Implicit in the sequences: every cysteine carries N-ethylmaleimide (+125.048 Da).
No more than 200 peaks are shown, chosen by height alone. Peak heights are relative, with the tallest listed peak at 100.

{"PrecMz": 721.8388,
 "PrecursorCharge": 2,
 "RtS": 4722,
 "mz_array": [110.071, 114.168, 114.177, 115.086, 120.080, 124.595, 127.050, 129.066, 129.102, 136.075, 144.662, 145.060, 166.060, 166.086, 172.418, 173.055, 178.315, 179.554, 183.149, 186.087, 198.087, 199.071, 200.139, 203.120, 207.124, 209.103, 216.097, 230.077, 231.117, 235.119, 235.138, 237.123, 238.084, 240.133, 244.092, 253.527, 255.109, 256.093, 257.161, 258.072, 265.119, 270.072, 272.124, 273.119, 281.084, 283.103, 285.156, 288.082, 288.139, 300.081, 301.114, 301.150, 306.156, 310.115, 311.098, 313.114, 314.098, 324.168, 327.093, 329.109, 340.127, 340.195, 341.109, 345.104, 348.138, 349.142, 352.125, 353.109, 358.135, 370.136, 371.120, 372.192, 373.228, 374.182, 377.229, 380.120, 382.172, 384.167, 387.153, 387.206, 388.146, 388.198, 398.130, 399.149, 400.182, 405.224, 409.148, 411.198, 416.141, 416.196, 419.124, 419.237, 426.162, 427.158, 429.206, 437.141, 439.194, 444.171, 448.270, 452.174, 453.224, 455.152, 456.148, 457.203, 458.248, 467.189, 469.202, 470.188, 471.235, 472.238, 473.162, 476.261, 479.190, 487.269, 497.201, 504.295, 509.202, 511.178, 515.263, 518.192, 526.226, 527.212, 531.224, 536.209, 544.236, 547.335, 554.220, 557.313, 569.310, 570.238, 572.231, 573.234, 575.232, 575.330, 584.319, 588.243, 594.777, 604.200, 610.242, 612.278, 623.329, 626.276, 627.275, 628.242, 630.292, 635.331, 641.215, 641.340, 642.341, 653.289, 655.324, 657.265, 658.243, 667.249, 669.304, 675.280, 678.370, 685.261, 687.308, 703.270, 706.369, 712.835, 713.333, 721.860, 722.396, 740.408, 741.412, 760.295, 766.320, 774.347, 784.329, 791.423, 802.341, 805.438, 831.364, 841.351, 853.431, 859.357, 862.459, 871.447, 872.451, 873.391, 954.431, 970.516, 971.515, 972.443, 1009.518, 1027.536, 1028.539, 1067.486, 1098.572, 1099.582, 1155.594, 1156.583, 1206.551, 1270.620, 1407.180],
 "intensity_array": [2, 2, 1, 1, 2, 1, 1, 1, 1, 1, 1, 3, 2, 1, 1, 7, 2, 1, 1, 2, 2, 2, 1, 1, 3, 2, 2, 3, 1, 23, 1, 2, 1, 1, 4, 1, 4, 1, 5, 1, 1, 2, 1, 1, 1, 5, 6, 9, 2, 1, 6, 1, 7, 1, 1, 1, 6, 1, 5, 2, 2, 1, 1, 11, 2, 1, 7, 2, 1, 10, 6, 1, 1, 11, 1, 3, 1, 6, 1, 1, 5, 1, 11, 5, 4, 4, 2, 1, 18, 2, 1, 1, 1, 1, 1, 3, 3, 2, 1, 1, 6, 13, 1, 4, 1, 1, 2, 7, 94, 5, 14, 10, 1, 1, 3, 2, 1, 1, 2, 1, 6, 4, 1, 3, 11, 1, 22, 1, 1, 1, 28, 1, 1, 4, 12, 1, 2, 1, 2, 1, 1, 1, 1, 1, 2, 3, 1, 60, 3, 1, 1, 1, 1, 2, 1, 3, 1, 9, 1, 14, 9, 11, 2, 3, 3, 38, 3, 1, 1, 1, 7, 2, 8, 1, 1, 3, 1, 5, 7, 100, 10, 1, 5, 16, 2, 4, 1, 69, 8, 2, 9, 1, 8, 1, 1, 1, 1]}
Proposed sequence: DGDGAGVMVGLPHAF
Confidence: 99%
Modifications: none | Molecular formula: C63H95N17O20S | Calculated monoisotopic mass: 1441.6660 Da | Share of listed intensity explained: 75% | Bonds covered: 13 of 14 | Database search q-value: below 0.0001 | Observed mass: 1441.663 Da | Stretches of unproven order: D1-G2
Identified fragments:
* 110.071 = imm H
* 120.080 = imm F
* 129.066 = int(GA)
* 145.060 = a2
* 166.086 = y1
* 173.055 = b2
* 186.087 = int(GAG)
* 203.120 = int(VM-CO)
* 207.124 = int(PH-CO)
* 209.103 = int(HA)
* 230.077 = int(GDG)
* 231.117 = int(VM)
* 235.119 = int(PH)
* 237.123 = y2
* 244.092 = int(DGA)
* 270.072 = b3-H2O
* 285.156 = int(GAGV)
* 288.082 = b3
* 288.139 = int(GVM)
* 301.114 = int(GDGA)
* 306.156 = int(PHA)
* 327.093 = b4-H2O
* 345.104 = b4
* 374.182 = y3
* 387.206 = int(GVMV)
* 388.146 = a5
* 398.130 = b5-H2O
* 405.224 = int(GLPH)
* 416.141 = b5
* 419.237 = int(LPHA)
* 453.224 = y4-H2O
* 455.152 = b6-H2O
* 471.235 = y4
* 472.238 = y4 isotope
* 473.162 = b6
* 544.236 = a7
* 554.220 = b7-H2O
* 572.231 = b7
* 573.234 = b7 isotope
* 584.319 = y5
* 594.777 = b13-H2O 2+
* 630.292 = b14-H2O 2+
* 641.340 = y6
* 642.341 = y6 isotope
* 655.324 = y14-H2O 2+
* 675.280 = a8
* 685.261 = b8-H2O
* 703.270 = b8
* 712.835 = parent-H2O 2+
* 713.333 = parent-H2O 2+ isotope
* 740.408 = y7
* 741.412 = y7 isotope
* 774.347 = a9
* 784.329 = b9-H2O
* 802.341 = b9
* 831.364 = a10
* 841.351 = b10-H2O
* 859.357 = b10
* 871.447 = y8
* 872.451 = y8 isotope
* 954.431 = b11-H2O
* 970.516 = y9
* 971.515 = y9 isotope
* 972.443 = b11
* 1027.536 = y10
* 1028.539 = y10 isotope
* 1098.572 = y11
* 1099.582 = y11 isotope
* 1155.594 = y12
* 1206.551 = b13
* 1270.620 = y13

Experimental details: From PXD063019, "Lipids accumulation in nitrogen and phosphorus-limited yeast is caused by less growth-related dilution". The study covers Yarrowia lipolytica and Rhodotorula toruloides. Conditions of this sample: strain: IFO0880; material: cells; method: label-free data-dependent acquisition, Orbitrap Fusion Lumos. Cleaved with trypsin. Peptides were fragmented with HCD.